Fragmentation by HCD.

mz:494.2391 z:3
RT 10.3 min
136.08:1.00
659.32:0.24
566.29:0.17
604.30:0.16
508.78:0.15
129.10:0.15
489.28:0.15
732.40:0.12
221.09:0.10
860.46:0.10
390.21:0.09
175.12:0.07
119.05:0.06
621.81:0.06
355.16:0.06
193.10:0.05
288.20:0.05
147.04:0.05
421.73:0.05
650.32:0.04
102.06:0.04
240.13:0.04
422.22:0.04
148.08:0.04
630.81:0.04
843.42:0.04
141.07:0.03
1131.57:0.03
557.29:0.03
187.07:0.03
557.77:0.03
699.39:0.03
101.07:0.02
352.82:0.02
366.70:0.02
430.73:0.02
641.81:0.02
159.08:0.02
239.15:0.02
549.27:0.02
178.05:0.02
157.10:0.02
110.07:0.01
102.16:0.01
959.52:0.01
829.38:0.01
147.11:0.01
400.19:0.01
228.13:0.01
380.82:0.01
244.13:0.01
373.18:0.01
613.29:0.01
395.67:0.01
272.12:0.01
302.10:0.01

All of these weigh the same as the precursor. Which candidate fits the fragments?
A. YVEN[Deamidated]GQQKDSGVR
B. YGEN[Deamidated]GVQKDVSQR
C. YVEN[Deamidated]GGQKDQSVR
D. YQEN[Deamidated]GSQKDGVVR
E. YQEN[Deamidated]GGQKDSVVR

Result: B, YGEN[Deamidated]GVQKDVSQR.

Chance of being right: 99%
Assignments:
- immonium Q, 101.07
- immonium E, 102.06
- internal-GV-CO, 129.10
- immonium Y, 136.08
- internal-GV, 157.10
- internal-GE-CO, 159.08
- y1, 175.12
- internal-GE, 187.07
- a2, 193.10
- b2, 221.09
- internal-VQ, 228.13
- internal-KD, 244.13
- internal-N[Deamidated]GV, 272.12
- internal-GEN[Deamidated], 302.10
- y6^2, 366.70
- y3-NH3, 373.18
- y3, 390.21
- y7-H2O^2, 421.73
- y7-NH3^2, 422.22
- y7^2, 430.73
- y4, 489.28
- y9^2, 508.78
- y10-H2O^2, 557.29
- y10-NH3^2, 557.77
- y10^2, 566.29
- y5, 604.30
- y11-H2O^2, 621.81
- y11^2, 630.81
- y12-H2O^2, 650.32
- y12^2, 659.32
- y6, 732.40
- y7-NH3, 843.42
- y7, 860.46
- y8, 959.52
- y10, 1131.57